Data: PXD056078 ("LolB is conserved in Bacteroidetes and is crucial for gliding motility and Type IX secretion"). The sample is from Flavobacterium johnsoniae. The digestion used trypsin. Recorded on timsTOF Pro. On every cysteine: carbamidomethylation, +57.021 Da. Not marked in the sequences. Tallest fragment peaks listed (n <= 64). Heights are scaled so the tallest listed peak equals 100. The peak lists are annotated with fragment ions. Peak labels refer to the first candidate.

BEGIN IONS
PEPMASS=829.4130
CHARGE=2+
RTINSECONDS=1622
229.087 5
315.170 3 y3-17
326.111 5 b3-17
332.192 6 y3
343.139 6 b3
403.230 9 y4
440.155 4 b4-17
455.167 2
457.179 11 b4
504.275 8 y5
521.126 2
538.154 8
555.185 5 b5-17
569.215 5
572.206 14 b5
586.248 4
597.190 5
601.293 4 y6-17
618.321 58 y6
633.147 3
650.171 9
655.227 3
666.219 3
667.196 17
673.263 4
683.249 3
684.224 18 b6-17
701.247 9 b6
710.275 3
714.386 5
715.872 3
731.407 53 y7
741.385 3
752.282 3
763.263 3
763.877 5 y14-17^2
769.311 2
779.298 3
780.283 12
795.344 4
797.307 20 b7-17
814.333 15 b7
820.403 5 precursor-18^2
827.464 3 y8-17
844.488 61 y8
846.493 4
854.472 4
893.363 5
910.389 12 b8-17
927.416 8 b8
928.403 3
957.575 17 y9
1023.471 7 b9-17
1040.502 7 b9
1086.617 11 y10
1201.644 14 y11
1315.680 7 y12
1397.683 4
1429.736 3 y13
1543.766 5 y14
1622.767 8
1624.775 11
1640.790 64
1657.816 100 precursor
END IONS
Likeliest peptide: NNNNDEIIINTANAK
Chance of being right: 99%
Next best: -
Mass error: +2.8 ppm
Share of listed intensity explained: 70%
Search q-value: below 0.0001
Source protein: DUF4834 domain-containing protein (SAMN05444388_105169, A0A1M7BNP5)
Location: 65-79
Residues whose order the peaks leave open: N13-K15